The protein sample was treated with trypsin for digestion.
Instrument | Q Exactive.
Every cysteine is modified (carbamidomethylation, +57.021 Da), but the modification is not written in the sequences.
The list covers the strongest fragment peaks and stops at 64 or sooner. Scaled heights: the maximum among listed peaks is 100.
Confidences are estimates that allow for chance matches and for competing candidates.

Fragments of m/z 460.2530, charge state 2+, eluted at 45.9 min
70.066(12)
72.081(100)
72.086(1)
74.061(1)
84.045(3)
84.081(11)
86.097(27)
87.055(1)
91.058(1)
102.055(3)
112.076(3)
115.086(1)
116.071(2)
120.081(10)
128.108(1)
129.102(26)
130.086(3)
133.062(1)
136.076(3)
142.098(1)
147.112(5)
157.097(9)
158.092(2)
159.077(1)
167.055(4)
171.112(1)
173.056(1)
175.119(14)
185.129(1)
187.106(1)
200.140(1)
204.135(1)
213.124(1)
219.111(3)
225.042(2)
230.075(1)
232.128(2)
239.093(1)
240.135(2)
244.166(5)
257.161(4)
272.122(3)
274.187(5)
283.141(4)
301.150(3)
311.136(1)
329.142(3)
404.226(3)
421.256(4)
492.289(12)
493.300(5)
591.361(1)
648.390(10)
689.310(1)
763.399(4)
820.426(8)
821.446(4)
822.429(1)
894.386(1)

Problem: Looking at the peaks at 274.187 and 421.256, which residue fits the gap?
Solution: It works out to 147.069, which fits phenylalanine (F) (residue mass 147.068).

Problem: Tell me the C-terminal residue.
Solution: R, that is, arginine.

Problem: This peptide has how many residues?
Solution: 9 residues in total.

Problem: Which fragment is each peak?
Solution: 175.119 y1 +R; 274.187 y2 +V; 421.256 y3 +F; 492.289 y4 +A; 591.361 y5 +V; 648.390 y6 +G; 763.399 y7 +D; 820.426 y8 +G; 157.097 b2 +VG; 272.122 b3 +D; 329.142 b4 +G; 158.092 y1-NH3; 257.161 y2-NH3; 404.226 y3-NH3; 311.136 b4-H2O; 129.102 a2; 301.150 a4; 171.112 internal VA; 173.056 internal GD; 219.111 internal AF; 230.075 internal GDG; 72.081 immonium V; 120.081 immonium F

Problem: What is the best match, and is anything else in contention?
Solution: VGDGVAFVR
Assignment confidence: near certain, 99%
Competing matches: -

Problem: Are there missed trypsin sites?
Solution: None were missed.

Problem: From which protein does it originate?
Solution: Spermidine synthase, putative (Tb09.v1.0380, Q38EH6), residues 147 to 155.

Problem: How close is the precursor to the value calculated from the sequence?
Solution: The calculated m/z is 460.2534, so the error is -0.9 ppm.

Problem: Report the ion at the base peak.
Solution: Peak at m/z 72.081, assigned immonium V: the immonium ion of valine.